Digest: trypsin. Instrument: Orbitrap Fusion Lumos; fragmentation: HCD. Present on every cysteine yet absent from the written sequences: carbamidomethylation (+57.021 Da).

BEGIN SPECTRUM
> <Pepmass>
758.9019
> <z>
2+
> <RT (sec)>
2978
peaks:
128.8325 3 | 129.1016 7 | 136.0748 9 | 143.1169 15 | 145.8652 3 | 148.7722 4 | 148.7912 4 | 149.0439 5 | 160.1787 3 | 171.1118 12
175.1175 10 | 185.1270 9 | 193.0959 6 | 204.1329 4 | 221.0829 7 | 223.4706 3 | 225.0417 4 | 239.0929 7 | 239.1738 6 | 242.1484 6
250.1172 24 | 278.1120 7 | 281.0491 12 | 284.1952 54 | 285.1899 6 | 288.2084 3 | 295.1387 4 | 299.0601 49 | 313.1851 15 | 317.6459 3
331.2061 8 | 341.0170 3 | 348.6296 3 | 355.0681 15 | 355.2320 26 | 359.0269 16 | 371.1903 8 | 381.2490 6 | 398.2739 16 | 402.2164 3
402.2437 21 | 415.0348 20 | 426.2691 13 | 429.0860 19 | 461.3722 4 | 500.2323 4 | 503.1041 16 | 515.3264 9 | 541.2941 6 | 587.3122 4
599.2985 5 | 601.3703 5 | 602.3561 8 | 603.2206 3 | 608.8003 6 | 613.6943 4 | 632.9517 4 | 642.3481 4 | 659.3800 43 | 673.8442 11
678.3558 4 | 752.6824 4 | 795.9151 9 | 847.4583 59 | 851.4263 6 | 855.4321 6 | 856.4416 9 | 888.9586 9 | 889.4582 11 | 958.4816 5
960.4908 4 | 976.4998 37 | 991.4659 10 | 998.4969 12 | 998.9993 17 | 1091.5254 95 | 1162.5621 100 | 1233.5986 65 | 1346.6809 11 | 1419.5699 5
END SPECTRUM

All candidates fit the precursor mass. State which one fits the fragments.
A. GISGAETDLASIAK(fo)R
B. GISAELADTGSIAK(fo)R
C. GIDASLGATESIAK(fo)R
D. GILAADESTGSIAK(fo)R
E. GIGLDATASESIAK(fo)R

Best fit: D

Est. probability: 90%
Interpreted peaks: a2 143.12 | b2 171.11 | y1 175.12 | LA internal 185.13 | b3 284.20 | y2 331.21 | b4 355.23 | LAAD internal 371.19 | a5 398.27 | y3 402.24 | b5 426.27 | y4 515.33 | b6 541.29 | y5 602.36 | y6-NH3 642.35 | y6 659.38 | y13 2+ 673.84 | y8 847.46 | y9-H2O 958.48 | y9 976.50 | y10 1091.53 | y11 1162.56 | y12 1233.60 | y13 1346.68